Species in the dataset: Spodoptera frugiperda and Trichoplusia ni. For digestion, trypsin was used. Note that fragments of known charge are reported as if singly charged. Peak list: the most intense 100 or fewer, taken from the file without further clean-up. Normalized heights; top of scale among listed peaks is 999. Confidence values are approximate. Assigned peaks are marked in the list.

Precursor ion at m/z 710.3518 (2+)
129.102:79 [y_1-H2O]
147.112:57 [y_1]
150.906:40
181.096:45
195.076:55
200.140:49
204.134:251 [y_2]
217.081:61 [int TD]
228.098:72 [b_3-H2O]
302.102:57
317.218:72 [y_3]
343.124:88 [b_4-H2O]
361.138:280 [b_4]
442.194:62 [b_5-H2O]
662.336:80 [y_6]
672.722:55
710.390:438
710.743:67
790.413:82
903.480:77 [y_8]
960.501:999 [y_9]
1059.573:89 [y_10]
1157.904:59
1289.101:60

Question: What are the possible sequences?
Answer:
1. GSTDVGLQDTEIGK | confident

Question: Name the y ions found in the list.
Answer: y1, y2, y3, y6, y8, y9 and y10.

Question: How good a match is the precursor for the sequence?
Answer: Since the calculated m/z is 710.3517, the error works out to +0.1 ppm.